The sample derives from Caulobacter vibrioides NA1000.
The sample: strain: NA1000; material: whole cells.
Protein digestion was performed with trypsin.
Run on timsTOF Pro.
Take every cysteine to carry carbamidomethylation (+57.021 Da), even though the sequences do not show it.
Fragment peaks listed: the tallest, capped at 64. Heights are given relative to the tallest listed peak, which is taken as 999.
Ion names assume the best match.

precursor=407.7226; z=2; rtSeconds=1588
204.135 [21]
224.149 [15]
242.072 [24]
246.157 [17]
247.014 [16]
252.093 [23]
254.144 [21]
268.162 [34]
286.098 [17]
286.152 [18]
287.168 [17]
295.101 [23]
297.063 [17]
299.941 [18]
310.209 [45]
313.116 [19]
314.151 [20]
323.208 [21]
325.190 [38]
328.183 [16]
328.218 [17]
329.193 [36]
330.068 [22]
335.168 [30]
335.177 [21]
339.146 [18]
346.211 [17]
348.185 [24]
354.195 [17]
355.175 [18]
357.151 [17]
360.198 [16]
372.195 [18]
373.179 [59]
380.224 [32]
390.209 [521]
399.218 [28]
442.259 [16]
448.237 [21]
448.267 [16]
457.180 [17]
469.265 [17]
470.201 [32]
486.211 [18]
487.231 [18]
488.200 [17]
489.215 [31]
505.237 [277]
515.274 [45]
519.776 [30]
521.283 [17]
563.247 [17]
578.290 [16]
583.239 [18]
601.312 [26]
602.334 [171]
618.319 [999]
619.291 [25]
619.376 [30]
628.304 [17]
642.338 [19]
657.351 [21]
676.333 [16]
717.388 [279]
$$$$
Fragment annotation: {"y(2)+": 246.157, "y(4)+": 390.209, "y(5)+": 505.237, "y(6)+": 618.319, "y(7)+": 717.388, "b(3)+": 310.209, "y(3)-NH3+": 286.152, "y(4)-H2O+": 372.195, "y(4)-NH3+": 373.179, "y(5)-H2O+": 487.231, "int VLD": 328.183}
Call: PVLDSGAR
Estimated confidence: confident, 99%
Chemical formula: C34H59N11O12
Calculated monoisotopic mass: 813.4345 Da
Precursor error: -4.7 ppm
Explained intensity: 63%
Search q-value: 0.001
Organism: Caulobacter vibrioides
Observed mass: 813.431 Da
Termini: one end was not made by the enzyme